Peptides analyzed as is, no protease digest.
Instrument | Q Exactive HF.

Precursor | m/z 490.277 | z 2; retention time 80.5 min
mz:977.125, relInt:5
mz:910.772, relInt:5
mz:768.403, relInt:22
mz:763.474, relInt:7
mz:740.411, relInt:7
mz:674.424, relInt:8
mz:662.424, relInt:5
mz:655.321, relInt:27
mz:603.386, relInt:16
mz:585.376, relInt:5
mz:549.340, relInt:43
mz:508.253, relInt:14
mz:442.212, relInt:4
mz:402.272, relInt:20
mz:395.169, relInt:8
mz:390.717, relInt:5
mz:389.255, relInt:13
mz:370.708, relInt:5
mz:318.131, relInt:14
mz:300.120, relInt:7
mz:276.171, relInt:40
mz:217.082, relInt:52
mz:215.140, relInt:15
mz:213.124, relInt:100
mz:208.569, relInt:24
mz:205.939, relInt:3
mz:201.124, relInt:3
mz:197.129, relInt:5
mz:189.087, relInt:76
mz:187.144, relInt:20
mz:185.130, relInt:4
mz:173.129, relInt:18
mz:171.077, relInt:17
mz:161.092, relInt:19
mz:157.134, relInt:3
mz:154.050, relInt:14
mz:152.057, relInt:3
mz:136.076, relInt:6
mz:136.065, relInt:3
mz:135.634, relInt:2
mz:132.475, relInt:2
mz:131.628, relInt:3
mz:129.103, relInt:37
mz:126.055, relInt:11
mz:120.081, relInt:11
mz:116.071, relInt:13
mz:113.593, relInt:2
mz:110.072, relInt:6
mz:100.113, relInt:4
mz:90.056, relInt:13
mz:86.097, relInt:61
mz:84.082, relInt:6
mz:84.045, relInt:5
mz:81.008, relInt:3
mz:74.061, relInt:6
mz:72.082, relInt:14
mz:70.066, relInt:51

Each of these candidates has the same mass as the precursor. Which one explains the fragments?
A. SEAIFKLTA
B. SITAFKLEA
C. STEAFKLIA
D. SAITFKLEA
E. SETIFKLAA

Result: E, SETIFKLAA. Count of matched b and y ions: 3 for A, 2 for B, 4 for C, 1 for D and 8 for E.

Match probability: 99%
Interpreted peaks: 74.061 immonium T, 84.045 immonium E-H2O, 84.082 immonium K-NH3, 86.097 immonium L/I, 90.056 y1, 120.081 immonium F, 161.092 y2, 189.087 a2, 217.082 b2, 300.120 b3-H2O, 318.131 b3, 389.255 int IFK, 402.272 y4, 549.340 y5, 662.424 y6, 763.474 y7